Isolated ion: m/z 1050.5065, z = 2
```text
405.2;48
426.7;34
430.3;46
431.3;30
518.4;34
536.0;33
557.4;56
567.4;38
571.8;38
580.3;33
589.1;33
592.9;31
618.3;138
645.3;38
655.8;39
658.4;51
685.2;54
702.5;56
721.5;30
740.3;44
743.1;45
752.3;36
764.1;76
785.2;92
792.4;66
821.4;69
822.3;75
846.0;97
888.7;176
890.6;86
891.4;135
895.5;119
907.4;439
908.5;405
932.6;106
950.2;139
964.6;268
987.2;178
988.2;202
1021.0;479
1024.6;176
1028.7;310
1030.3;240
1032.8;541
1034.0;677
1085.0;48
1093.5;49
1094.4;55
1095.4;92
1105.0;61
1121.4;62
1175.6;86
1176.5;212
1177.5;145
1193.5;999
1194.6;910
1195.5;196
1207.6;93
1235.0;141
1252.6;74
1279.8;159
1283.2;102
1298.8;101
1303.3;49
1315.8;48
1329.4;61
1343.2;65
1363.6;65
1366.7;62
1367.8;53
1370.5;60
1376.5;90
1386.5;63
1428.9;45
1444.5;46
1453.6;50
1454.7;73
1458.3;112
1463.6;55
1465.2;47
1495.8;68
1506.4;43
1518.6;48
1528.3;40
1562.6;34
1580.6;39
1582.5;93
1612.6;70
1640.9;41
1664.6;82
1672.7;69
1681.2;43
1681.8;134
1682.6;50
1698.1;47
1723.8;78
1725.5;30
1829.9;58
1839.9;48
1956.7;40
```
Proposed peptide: unassigned
Precursor neutral mass: 2098.998 Da

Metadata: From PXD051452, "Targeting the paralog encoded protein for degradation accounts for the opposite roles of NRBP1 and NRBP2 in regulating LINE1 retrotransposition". Taxonomy: Homo sapiens. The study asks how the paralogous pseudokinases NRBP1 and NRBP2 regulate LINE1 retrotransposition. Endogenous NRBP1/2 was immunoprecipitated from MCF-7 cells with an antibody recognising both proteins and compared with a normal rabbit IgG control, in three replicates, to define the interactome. Enzyme used for proteolysis: trypsin. Fragment masses are of low resolution, good to about 0.5 m/z.